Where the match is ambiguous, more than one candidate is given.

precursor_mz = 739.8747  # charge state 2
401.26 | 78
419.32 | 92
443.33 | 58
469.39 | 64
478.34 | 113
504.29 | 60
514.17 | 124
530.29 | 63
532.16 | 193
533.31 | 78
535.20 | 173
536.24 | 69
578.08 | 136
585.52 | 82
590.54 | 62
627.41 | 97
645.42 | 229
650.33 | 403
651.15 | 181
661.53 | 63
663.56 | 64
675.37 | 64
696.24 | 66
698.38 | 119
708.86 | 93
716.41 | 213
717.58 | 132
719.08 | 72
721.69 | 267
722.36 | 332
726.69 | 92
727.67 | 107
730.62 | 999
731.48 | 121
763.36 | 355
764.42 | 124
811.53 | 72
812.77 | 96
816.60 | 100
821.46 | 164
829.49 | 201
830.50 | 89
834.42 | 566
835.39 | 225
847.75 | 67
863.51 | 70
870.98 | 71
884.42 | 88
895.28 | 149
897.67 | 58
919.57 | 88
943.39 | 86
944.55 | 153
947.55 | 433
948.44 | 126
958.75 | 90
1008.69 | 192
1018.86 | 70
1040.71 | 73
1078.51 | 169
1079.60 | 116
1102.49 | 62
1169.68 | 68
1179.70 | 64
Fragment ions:
ion	m/z
y4	478.34
y5	535.20
y6	650.33
y7	763.36
y8	834.42
y9	947.55
y10	1078.51
y11	1179.70
y11++	590.54
b4	401.26
b5	532.16
b6	645.42
b7	716.41
b8	829.49
b9	944.55
b11	1102.49
b5-H2O	514.17
b6-H2O	627.41
b7-H2O	698.38
b8-H2O	811.53
a5	504.29
precursor-H2O++	730.62
b5 iso1	533.31
y5 iso1	536.24
y6 iso1	651.15
y7 iso1	764.42
b8 iso1	830.50
y8 iso1	835.39
y9 iso1	948.44
y10 iso1	1079.60
Possible peptides:
- IDATMIALDGTETK - almost certain, 99%
Mods: none; Molecular formula: C62H107N15O24S; Precursor error: +1.0 ppm; Intensity explained: 63%; Bonds covered: 9 of 13; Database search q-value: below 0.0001

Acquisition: The study's record names Bathymodiolus thermophilus and Bathymodiolus azoricus. Sample conditions: material: gill tissue. The enzyme used for digestion was trypsin. Fragment tolerance: 0.5 m/z.